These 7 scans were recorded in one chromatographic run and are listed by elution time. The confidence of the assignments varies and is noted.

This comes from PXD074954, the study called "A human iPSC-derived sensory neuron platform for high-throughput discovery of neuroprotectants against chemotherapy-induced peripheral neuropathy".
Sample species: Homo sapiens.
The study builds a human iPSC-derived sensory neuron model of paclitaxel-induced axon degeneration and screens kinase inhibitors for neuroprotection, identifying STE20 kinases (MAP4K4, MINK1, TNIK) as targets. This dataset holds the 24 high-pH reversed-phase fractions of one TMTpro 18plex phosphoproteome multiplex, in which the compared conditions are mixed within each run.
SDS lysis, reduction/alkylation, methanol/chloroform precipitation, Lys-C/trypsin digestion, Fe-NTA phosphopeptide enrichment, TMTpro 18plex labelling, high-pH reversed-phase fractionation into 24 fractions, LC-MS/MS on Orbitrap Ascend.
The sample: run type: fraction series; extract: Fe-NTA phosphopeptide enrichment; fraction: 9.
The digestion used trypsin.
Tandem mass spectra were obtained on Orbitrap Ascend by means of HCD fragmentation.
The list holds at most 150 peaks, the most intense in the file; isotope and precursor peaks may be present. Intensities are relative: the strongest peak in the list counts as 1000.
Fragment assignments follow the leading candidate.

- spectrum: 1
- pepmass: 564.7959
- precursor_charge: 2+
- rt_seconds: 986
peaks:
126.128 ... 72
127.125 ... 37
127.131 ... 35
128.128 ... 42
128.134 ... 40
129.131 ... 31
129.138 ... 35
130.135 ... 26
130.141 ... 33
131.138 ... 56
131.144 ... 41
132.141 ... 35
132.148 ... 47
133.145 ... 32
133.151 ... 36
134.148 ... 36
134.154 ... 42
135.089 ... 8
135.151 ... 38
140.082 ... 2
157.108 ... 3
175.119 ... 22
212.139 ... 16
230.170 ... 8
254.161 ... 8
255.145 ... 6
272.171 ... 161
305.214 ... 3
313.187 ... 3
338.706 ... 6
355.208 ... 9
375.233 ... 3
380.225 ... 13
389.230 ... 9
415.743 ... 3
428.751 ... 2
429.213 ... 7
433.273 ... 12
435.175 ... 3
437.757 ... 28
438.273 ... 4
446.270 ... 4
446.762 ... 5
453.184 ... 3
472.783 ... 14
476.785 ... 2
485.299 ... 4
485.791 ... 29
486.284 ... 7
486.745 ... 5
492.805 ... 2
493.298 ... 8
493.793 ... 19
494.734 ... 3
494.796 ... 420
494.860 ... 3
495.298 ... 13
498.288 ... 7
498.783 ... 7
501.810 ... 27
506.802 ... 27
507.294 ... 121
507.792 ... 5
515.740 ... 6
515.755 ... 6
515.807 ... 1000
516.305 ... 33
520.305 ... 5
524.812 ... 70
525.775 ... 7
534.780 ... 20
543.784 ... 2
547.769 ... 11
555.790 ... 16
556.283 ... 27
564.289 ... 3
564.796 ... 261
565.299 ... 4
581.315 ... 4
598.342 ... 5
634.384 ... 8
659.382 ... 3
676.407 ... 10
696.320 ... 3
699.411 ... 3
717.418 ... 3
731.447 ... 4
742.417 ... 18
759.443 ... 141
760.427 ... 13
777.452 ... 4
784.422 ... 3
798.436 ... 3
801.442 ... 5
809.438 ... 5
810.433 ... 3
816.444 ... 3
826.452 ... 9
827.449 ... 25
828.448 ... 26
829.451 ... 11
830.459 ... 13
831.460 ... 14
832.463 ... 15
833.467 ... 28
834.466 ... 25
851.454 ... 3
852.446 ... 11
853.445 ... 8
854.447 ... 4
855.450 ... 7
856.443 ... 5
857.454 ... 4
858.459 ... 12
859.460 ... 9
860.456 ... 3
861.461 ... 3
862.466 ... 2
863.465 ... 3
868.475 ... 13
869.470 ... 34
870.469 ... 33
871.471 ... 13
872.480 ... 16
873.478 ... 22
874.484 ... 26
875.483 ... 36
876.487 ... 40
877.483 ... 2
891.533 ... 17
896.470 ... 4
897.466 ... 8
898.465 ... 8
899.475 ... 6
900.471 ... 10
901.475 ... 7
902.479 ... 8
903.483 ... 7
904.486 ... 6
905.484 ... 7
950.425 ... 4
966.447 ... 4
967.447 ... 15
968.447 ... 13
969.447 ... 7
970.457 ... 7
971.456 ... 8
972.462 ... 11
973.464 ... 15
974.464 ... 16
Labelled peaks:
175.119 → y1 +R
272.171 → y2 +P
453.184 → y3 +T[Phospho]
520.305 → b3 +[TMTpro]-GSA
676.407 → b4 +R
338.706 → b4^2+
429.213 → b5^2+ +T[Phospho]
157.108 → y1-H2O
254.161 → y2-H2O
255.145 → y2-NH3
355.208 → y3-H3PO4
435.175 → y3-H2O
659.382 → b4-NH3
759.443 → b5-H3PO4
380.225 → b5-H3PO4^2+
428.751 → b6-H3PO4^2+
515.807 → prec-H3PO4^2+
555.790 → prec-H2O^2+
556.283 → prec-NH3^2+
564.796 → prec^2+
305.214 → cleaved tag
126.128 → tag reporter
127.125 → tag reporter
127.131 → tag reporter
128.128 → tag reporter
128.134 → tag reporter
129.131 → tag reporter
129.138 → tag reporter
130.135 → tag reporter
130.141 → tag reporter
131.138 → tag reporter
131.144 → tag reporter
132.141 → tag reporter
132.148 → tag reporter
133.145 → tag reporter
133.151 → tag reporter
134.148 → tag reporter
134.154 → tag reporter
135.151 → tag reporter
516.305 → prec-H3PO4^2+ isotope
565.299 → prec^2+ isotope
Assignment: [TMTpro]-GSART[Phospho]PR
Match confidence: 0.75
Competing matches: [TMTpro]-GS[Phospho]ARTPR, 0.05
The peaks do not settle the modification site.

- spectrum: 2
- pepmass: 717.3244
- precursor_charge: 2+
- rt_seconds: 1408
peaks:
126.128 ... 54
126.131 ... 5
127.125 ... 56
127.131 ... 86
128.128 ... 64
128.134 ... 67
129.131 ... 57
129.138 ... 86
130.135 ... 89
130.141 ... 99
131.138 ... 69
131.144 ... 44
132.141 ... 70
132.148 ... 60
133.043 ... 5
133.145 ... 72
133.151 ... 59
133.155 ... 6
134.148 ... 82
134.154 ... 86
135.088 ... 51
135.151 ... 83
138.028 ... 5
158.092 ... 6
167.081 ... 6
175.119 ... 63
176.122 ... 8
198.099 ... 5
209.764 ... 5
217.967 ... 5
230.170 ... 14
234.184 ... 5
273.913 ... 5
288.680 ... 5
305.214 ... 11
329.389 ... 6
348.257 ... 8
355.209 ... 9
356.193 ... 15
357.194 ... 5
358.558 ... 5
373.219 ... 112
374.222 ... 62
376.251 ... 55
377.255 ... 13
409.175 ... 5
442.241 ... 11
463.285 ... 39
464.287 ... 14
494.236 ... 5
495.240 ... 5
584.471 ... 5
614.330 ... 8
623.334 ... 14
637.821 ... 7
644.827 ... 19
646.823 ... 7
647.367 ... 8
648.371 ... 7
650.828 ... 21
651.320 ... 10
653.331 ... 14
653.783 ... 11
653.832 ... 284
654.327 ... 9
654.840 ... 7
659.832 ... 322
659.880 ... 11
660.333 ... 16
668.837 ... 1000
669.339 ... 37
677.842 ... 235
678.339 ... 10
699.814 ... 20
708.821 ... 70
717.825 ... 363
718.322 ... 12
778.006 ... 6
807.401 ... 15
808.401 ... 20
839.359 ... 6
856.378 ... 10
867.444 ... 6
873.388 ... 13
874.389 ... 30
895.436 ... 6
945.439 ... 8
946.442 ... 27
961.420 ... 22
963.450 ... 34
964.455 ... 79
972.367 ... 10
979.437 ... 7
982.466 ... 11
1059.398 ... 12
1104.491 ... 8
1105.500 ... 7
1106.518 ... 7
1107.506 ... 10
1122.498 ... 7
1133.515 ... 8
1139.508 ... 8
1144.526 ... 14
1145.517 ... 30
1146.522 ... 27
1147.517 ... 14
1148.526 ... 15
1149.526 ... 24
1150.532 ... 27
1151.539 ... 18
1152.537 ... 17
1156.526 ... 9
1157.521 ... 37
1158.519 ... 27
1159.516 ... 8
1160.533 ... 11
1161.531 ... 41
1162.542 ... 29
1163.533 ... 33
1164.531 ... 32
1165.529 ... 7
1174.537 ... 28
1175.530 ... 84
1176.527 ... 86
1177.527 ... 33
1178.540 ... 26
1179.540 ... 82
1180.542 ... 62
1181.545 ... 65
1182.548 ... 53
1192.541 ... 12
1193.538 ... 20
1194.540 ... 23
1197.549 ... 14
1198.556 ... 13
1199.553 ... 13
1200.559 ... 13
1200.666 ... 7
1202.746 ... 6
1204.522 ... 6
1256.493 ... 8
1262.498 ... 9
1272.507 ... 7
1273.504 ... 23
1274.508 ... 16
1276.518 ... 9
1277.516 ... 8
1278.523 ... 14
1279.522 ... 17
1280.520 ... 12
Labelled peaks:
175.119 → y1 +R
373.219 → y3 +PT
376.251 → b1 +[TMTpro]-A
463.285 → b2 +S
647.367 → b4 +PS
807.401 → b5 +C[Carbamidomethyl]
158.092 → y1-NH3
355.209 → y3-H2O
356.193 → y3-NH3
442.241 → y4-H3PO4
873.388 → y8-H3PO4
963.450 → b7-H3PO4
348.257 → a1
133.043 → C(cam) immonium
305.214 → cleaved tag
126.128 → tag reporter
126.131 → tag reporter
127.125 → tag reporter
127.131 → tag reporter
128.128 → tag reporter
128.134 → tag reporter
129.131 → tag reporter
129.138 → tag reporter
130.135 → tag reporter
130.141 → tag reporter
131.138 → tag reporter
131.144 → tag reporter
132.141 → tag reporter
132.148 → tag reporter
133.145 → tag reporter
133.151 → tag reporter
133.155 → tag reporter
134.148 → tag reporter
134.154 → tag reporter
135.151 → tag reporter
176.122 → y1 isotope
357.194 → y3-NH3 isotope
374.222 → y3 isotope
377.255 → b1 isotope
464.287 → b2 isotope
Assignment: [TMTpro]-ASPSC[Carbamidomethyl]SS[Phospho]PTR
Match confidence: 0.85
Competing matches: [TMTpro]-ASPSC[Carbamidomethyl]S[Phospho]SPTR, 0.05
The peaks do not settle the modification site.
Explained intensity: 30% | Backbone bonds with an ion: 6 of 9

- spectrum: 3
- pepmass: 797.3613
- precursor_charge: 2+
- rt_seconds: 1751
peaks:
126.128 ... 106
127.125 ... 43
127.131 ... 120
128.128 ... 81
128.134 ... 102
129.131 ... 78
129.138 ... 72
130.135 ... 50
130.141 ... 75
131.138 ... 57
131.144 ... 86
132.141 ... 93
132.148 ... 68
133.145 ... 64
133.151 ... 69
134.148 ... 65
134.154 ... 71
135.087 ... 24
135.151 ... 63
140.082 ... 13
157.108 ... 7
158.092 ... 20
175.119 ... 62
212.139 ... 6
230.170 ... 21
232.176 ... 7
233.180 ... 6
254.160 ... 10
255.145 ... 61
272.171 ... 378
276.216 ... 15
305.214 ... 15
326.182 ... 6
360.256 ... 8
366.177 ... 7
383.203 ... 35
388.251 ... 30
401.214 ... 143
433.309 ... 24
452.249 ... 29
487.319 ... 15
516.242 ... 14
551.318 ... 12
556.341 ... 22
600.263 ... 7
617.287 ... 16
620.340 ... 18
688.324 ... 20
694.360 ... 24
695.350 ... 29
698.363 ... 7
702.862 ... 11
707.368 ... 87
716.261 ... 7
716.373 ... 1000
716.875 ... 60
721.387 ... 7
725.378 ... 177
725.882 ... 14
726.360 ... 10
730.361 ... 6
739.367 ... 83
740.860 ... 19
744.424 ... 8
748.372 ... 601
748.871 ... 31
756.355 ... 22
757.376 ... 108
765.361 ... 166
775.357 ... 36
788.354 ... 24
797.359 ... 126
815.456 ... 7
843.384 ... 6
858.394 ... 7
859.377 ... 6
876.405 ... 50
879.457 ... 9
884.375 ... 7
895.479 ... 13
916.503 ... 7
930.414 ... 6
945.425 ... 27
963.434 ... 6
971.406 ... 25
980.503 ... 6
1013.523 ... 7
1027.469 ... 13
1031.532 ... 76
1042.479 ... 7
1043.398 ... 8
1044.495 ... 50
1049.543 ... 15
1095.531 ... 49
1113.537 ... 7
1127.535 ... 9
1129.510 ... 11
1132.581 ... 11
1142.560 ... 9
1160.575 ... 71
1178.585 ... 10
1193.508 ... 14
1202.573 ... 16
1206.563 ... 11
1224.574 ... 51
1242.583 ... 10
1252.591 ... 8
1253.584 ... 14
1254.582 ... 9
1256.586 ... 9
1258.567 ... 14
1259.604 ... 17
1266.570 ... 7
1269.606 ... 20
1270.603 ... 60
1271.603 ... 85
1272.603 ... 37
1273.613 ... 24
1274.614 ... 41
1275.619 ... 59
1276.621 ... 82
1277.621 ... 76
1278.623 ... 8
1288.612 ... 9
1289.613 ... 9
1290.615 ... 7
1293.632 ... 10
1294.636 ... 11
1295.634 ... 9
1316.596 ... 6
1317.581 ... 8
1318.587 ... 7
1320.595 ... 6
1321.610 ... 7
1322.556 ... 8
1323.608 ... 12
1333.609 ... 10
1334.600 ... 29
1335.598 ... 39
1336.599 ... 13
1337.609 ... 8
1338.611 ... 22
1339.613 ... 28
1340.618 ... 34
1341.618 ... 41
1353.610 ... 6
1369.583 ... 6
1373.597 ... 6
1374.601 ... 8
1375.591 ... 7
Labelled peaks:
175.119 → y1 +R
272.171 → y2 +P
401.214 → y3 +E
516.242 → y4 +D
617.287 → y5 +T
688.324 → y6 +A
775.357 → y7 +S
876.405 → y8 +T
1043.398 → y9 +S[Phospho]
452.249 → b1 +[TMTpro]-M[Oxidation]
551.318 → b2 +V
1193.508 → b8
1322.556 → b9 +E
157.108 → y1-H2O
158.092 → y1-NH3
254.160 → y2-H2O
255.145 → y2-NH3
383.203 → y3-H2O
600.263 → y5-NH3
858.394 → y8-H2O
859.377 → y8-NH3
945.425 → y9-H3PO4
1044.495 → y10-H3PO4
487.319 → b2-CH4SO
620.340 → b3-H3PO4
721.387 → b4-H3PO4
879.457 → b6-H3PO4
980.503 → b7-H3PO4
1095.531 → b8-H3PO4
1129.510 → b8-CH4SO
1224.574 → b9-H3PO4
748.372 → prec-H3PO4^2+
765.361 → prec-CH4SO^2+
788.354 → prec-H2O^2+
797.359 → prec^2+
305.214 → cleaved tag
126.128 → tag reporter
127.125 → tag reporter
127.131 → tag reporter
128.128 → tag reporter
128.134 → tag reporter
129.131 → tag reporter
129.138 → tag reporter
130.135 → tag reporter
130.141 → tag reporter
131.138 → tag reporter
131.144 → tag reporter
132.141 → tag reporter
132.148 → tag reporter
133.145 → tag reporter
133.151 → tag reporter
134.148 → tag reporter
134.154 → tag reporter
135.151 → tag reporter
748.871 → prec-H3PO4^2+ isotope
Assignment: [TMTpro]-M[Oxidation]VS[Phospho]TSATDEPR
Match confidence: 0.99
Explained intensity: 53% | Backbone bonds with an ion: 10 of 10

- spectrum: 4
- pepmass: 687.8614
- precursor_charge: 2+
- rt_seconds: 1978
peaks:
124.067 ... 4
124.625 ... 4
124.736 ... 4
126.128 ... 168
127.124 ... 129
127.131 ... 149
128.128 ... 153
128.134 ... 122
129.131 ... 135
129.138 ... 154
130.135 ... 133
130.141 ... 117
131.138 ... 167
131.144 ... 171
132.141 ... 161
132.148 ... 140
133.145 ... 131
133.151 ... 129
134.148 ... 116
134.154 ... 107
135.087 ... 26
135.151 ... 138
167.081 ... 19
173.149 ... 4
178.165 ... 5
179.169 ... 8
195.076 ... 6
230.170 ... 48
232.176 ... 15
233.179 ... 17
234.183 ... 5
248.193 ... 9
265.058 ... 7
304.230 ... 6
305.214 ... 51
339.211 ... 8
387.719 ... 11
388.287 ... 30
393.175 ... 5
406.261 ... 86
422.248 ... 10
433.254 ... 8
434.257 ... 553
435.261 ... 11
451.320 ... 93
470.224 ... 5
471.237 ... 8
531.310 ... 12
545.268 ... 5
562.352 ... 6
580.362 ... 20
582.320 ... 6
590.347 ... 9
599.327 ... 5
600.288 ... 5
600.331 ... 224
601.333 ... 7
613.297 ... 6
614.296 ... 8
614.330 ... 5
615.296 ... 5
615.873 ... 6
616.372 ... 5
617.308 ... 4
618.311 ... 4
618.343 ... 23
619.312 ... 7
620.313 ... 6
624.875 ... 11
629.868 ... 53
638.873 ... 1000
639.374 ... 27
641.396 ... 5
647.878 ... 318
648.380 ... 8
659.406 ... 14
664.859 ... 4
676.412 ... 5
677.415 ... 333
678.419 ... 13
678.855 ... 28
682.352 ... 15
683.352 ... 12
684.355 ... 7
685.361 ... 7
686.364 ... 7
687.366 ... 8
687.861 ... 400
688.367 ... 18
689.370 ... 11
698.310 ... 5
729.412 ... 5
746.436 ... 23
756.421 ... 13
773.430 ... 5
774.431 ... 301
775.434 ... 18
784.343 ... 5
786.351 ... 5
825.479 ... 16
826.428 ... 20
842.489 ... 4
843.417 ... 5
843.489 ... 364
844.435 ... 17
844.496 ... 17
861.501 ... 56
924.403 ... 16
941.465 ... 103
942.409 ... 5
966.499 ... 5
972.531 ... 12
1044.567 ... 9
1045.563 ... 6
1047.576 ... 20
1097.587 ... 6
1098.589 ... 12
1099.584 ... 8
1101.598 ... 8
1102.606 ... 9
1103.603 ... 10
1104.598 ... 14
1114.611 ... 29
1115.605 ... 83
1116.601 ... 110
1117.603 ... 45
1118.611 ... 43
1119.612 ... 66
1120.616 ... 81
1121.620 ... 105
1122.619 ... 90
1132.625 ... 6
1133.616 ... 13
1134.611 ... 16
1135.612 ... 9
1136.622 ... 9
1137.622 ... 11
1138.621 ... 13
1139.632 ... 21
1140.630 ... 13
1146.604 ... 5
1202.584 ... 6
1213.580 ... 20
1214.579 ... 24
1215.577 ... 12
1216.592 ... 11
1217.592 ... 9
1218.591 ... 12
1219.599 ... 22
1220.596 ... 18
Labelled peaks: none
Assignment: unknown

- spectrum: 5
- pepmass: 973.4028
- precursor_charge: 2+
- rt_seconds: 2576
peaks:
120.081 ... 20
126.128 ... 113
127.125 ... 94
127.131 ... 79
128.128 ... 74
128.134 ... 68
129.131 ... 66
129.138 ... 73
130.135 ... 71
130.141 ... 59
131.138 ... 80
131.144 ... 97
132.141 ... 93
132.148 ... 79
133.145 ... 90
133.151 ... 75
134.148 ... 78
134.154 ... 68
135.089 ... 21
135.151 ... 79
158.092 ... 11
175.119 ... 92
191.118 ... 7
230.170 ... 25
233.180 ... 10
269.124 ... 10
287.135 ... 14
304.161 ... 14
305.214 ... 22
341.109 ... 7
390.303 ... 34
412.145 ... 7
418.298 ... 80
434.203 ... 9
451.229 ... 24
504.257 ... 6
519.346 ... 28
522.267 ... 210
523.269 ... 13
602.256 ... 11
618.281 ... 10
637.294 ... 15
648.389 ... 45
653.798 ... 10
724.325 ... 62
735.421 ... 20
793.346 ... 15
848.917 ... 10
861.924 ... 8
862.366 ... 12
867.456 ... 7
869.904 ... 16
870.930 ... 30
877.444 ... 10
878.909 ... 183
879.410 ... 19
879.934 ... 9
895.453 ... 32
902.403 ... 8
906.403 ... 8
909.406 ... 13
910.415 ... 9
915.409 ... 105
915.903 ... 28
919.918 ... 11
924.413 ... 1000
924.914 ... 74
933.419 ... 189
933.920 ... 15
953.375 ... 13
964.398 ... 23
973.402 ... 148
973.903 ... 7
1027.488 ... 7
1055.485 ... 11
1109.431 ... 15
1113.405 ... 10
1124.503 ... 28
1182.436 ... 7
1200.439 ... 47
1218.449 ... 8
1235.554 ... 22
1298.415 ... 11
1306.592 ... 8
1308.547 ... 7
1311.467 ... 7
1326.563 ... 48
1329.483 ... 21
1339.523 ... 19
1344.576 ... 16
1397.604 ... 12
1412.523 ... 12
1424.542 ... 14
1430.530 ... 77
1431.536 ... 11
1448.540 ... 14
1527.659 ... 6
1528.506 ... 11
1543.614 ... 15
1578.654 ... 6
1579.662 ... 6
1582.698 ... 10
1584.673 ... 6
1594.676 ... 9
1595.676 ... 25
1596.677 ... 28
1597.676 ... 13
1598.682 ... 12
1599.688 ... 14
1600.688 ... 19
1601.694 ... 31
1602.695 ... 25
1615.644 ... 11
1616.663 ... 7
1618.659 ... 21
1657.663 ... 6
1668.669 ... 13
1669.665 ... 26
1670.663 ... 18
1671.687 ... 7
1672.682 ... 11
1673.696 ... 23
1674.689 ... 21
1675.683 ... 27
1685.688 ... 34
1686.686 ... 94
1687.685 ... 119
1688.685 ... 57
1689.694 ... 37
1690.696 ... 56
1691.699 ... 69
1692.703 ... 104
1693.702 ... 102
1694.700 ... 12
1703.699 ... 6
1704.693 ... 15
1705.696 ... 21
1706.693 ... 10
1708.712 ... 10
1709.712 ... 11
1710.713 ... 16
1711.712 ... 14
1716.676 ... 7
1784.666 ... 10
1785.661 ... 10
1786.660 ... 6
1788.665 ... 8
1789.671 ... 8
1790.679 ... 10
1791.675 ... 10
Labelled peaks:
175.119 → y1 +R
304.161 → y2 +E
451.229 → y3 +F
522.267 → y4 +A
637.294 → y5 +D
724.325 → y6 +S
1298.415 → y10
1528.506 → y12 +TE
418.298 → b1 +[TMTpro]-L
519.346 → b2 +T
648.389 → b3 +E
735.421 → b4 +S
895.453 → b5 +C[Carbamidomethyl]
1055.485 → b6 +C[Carbamidomethyl]
1424.542 → b9 +S[Phospho]SD
158.092 → y1-NH3
287.135 → y2-NH3
434.203 → y3-NH3
504.257 → y4-H2O
793.346 → y7-H3PO4
953.375 → y8-H3PO4
1113.405 → y9-H3PO4
1200.439 → y10-H3PO4
1329.483 → y11-H3PO4
1430.530 → y12-H3PO4
877.444 → b5-H2O
1124.503 → b7-H3PO4
1326.563 → b9-H3PO4
1397.604 → b10-H3PO4
1673.696 → b12-H3PO4
390.303 → a1
867.456 → a5
1027.488 → a6
924.413 → prec-H3PO4^2+
964.398 → prec-H2O^2+
973.402 → prec^2+
120.081 → F immonium
305.214 → cleaved tag
126.128 → tag reporter
127.125 → tag reporter
127.131 → tag reporter
128.128 → tag reporter
128.134 → tag reporter
129.131 → tag reporter
129.138 → tag reporter
130.135 → tag reporter
130.141 → tag reporter
131.138 → tag reporter
131.144 → tag reporter
132.141 → tag reporter
132.148 → tag reporter
133.145 → tag reporter
133.151 → tag reporter
134.148 → tag reporter
134.154 → tag reporter
135.151 → tag reporter
523.269 → y4 isotope
924.914 → prec-H3PO4^2+ isotope
973.903 → prec^2+ isotope
1431.536 → y12-H3PO4 isotope
1674.689 → b12-H3PO4 isotope
1675.683 → b12-H3PO4 2nd isotope
Assignment: [TMTpro]-LTESC[Carbamidomethyl]C[Carbamidomethyl]S[Phospho]SDAFER
Match confidence: 0.98
Explained intensity: 64% | Backbone bonds with an ion: 12 of 12

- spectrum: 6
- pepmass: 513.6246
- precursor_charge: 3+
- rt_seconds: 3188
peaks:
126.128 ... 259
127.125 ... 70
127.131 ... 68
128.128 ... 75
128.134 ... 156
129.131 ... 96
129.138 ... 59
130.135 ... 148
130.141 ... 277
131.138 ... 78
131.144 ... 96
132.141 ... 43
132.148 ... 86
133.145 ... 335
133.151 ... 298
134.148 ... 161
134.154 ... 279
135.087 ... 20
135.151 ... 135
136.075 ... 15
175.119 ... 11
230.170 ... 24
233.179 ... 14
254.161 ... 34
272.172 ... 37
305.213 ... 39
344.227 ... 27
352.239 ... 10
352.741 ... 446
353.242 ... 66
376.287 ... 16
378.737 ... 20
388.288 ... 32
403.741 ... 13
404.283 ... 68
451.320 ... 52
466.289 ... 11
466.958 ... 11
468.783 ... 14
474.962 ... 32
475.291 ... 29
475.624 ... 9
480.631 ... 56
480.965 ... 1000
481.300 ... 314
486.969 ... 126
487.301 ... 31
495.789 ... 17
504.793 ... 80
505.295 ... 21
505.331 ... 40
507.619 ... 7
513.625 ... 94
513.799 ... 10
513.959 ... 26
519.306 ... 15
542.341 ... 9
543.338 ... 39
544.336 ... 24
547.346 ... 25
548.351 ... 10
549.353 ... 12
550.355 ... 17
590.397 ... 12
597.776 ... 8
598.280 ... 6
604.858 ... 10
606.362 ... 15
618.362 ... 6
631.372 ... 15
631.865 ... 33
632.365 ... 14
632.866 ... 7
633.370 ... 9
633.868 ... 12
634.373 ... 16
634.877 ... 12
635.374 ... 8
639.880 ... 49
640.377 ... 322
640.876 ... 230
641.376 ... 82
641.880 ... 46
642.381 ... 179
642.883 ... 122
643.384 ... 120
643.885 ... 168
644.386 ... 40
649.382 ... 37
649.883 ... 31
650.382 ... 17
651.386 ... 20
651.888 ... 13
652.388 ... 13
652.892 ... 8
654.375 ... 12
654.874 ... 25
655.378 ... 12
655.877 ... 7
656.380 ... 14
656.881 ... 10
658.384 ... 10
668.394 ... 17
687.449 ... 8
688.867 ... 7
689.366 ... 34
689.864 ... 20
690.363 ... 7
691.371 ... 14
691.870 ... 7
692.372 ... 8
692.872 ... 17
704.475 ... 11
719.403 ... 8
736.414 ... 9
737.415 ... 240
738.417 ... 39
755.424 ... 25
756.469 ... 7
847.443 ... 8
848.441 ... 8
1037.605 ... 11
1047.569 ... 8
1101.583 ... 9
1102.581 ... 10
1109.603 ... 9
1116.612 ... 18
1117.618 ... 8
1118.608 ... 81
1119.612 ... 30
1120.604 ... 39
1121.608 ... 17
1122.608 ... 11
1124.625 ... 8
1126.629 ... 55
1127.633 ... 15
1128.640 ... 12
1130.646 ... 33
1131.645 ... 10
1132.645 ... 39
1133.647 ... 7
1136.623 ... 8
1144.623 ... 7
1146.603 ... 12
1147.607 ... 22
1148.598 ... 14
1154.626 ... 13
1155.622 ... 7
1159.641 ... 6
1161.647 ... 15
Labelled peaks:
451.320 → y1 +K[TMTpro]
704.475 → y3 +PR
352.741 → y3^2+
404.283 → b1 +[TMTpro]-V
505.331 → b2 +T
668.394 → b3 +Y
590.397 → y2-NH3
687.449 → y3-NH3
344.227 → y3-NH3^2+
468.783 → y5-H3PO4^2+
1037.605 → y6-H3PO4
519.306 → y6-H3PO4^2+
737.415 → b4-H3PO4
495.789 → b6-H3PO4^2+
376.287 → a1
480.965 → prec-H3PO4^3+
507.619 → prec-H2O^3+
513.625 → prec^3+
254.161 → int(PR)
136.075 → Y immonium
305.213 → cleaved tag
126.128 → tag reporter
127.125 → tag reporter
127.131 → tag reporter
128.128 → tag reporter
128.134 → tag reporter
129.131 → tag reporter
129.138 → tag reporter
130.135 → tag reporter
130.141 → tag reporter
131.138 → tag reporter
131.144 → tag reporter
132.141 → tag reporter
132.148 → tag reporter
133.145 → tag reporter
133.151 → tag reporter
134.148 → tag reporter
134.154 → tag reporter
135.151 → tag reporter
353.242 → y3^2+ isotope
481.300 → prec-H3PO4^3+ isotope
513.959 → prec^3+ isotope
738.417 → b4-H3PO4 isotope
Assignment: [TMTpro]-VTYS[Phospho]PRK[TMTpro]
Match confidence: 0.98
Explained intensity: 63% | Backbone bonds with an ion: 5 of 6

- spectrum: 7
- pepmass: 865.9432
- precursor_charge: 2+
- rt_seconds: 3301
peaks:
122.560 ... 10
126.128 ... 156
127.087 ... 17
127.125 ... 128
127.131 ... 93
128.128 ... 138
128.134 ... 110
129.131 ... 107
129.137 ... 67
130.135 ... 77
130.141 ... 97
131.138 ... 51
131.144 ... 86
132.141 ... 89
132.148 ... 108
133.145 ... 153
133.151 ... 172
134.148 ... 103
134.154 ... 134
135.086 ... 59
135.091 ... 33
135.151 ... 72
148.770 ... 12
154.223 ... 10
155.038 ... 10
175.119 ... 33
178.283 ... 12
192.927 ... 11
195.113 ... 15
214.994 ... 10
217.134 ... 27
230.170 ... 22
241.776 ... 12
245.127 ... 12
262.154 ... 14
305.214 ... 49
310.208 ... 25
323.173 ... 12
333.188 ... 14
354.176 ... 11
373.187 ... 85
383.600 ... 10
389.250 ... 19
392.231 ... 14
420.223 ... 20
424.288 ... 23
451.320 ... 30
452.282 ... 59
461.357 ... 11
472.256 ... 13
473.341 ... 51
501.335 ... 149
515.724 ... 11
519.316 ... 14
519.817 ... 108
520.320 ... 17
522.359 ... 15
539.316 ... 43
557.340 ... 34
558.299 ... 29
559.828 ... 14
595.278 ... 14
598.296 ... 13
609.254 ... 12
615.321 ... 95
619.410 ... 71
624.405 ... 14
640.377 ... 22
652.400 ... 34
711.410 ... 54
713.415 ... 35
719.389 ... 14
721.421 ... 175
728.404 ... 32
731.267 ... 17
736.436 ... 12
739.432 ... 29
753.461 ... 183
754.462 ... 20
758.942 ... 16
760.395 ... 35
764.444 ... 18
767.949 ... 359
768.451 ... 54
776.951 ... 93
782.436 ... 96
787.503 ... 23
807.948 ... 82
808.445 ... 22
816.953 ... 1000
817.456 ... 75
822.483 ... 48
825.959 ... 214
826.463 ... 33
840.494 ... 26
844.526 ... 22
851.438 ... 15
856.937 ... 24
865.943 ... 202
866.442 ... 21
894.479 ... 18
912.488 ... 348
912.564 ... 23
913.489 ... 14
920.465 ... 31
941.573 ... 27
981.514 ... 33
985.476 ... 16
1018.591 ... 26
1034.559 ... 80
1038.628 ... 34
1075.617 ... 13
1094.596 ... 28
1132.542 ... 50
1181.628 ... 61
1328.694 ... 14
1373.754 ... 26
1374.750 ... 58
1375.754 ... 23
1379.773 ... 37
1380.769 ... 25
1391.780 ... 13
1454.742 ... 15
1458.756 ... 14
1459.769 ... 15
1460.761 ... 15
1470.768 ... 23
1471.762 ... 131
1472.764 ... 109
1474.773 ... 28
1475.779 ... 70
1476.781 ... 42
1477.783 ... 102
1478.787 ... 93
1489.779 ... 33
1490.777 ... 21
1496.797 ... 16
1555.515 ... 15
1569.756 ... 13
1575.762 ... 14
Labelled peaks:
175.119 → y1 +R
262.154 → y2 +S
333.188 → y3 +A
558.299 → y5 +PQ
615.321 → y6 +G
728.404 → y7 +L
912.488 → y9 +PS
452.282 → b1 +[TMTpro]-F
539.316 → b2 +S
652.400 → b3 +L
245.127 → y2-NH3
598.296 → y6-NH3
894.479 → y9-H2O
981.514 → y10-H3PO4
1094.596 → y11-H3PO4
1181.628 → y12-H3PO4
721.421 → b4-H3PO4
985.476 → b6-H2O
1018.591 → b7-H3PO4
1075.617 → b8-H3PO4
424.288 → a1
624.405 → a3
816.953 → prec-H3PO4^2+
856.937 → prec-H2O^2+
865.943 → prec^2+
354.176 → int(GPQA)
305.214 → cleaved tag
126.128 → tag reporter
127.125 → tag reporter
127.131 → tag reporter
128.128 → tag reporter
128.134 → tag reporter
129.131 → tag reporter
129.137 → tag reporter
130.135 → tag reporter
130.141 → tag reporter
131.138 → tag reporter
131.144 → tag reporter
132.141 → tag reporter
132.148 → tag reporter
133.145 → tag reporter
133.151 → tag reporter
134.148 → tag reporter
134.154 → tag reporter
135.151 → tag reporter
817.456 → prec-H3PO4^2+ isotope
866.442 → prec^2+ isotope
913.489 → y9 isotope
Assignment: [TMTpro]-FSLS[Phospho]PSLGPQASR
Match confidence: 0.99
Explained intensity: 54% | Backbone bonds with an ion: 10 of 12